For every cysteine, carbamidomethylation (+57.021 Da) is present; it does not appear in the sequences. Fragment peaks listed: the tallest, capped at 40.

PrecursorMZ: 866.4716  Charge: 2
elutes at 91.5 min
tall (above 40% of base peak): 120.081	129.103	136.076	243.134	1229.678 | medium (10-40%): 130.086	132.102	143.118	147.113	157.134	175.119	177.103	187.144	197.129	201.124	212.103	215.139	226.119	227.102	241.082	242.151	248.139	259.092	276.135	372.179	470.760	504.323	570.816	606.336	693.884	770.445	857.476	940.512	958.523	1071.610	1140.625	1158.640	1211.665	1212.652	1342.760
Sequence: KGLQLTESTLSALEEL
Confidence: 0.99
Mods: none | Chemical formula: C75H130N18O28 | Precursor mass error: -0.9 ppm | Matched intensity: 58% | Cleavages seen: 8 of 15 | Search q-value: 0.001 | Protein match: Polynucleotide 5'-hydroxyl-kinase NOL9 (NOL9, Q5SY16) | Protein's organism: Homo sapiens | Neutral mass: 1730.929 Da | Termini: one end was not made by the enzyme | Order not shown by the fragments: K1-E7
Fragment annotation: [(132.102, "y1"), (187.144, "internal LT-CO"), (197.129, "internal LT-H2O"), (201.124, "internal LS"), (215.139, "internal LT"), (241.082, "internal EE-H2O"), (242.151, "internal LQ"), (243.134, "y2-H2O"), (259.092, "internal EE"), (372.179, "y3-H2O"), (470.760, "b9-H2O 2+"), (570.816, "b11-H2O 2+"), (606.336, "b12-H2O 2+"), (770.445, "b7"), (857.476, "b8"), (940.512, "b9-H2O"), (958.523, "b9"), (1071.610, "b10"), (1140.625, "b11-H2O"), (1158.640, "b11"), (1211.665, "b12-H2O"), (1212.652, "b12-NH3"), (1229.678, "b12"), (1342.760, "b13")]

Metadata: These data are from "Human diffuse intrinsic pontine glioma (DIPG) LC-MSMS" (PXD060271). The specimen is from Homo sapiens. The sample: material: cells; extract: anti-Flag immunoprecipitation. Cleaved with trypsin. Acquired on Q Exactive HF with HCD.